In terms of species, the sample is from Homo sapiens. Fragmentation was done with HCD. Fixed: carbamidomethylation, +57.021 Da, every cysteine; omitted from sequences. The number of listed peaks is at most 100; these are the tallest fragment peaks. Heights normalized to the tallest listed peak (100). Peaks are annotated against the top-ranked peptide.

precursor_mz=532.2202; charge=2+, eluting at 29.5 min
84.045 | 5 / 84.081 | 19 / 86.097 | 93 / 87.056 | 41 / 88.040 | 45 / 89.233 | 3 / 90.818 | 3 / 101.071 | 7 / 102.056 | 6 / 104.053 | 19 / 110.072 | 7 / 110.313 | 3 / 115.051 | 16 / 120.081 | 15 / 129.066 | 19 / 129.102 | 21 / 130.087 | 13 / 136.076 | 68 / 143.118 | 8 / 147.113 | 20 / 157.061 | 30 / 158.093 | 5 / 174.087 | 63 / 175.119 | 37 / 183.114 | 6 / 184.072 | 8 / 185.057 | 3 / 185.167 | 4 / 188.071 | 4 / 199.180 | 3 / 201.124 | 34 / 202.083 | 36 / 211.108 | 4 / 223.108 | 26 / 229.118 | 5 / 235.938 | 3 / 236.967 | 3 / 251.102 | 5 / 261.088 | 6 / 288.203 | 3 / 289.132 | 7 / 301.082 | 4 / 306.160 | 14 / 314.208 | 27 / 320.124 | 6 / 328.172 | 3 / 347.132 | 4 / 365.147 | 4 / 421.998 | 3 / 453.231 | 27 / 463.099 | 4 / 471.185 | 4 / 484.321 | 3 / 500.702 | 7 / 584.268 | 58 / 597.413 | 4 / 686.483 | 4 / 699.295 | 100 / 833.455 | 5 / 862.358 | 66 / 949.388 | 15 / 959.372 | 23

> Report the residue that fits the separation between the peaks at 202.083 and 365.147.
The residue matching the gap of 163.064 is tyrosine (Y), residue mass 163.063.

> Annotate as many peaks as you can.
175.119 -> y1 +R, 306.160 -> y2 +M, 453.231 -> y3 +F, 584.268 -> y4 +M, 699.295 -> y5 +D, 862.358 -> y6 +Y, 949.388 -> y7 +S, 202.083 -> b2 +NS, 365.147 -> b3 +Y, 158.093 -> y1-NH3, 289.132 -> y2-NH3, 184.072 -> b2-H2O, 185.057 -> b2-NH3, 347.132 -> b3-H2O, 87.056 -> a1, 174.087 -> a2, 223.108 -> internal SY-CO, 251.102 -> internal SY, 88.040 -> immonium D, 104.053 -> immonium M, 120.081 -> immonium F, 136.076 -> immonium Y

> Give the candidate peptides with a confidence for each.
NSYDMFMR
Assignment confidence: 0.99
Other contenders: none close

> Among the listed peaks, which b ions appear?
b2 and b3.

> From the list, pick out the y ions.
y1, y2, y3, y4, y5, y6 and y7.

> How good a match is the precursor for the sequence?
Theoretical m/z = 532.2204, thus error = -0.4 ppm.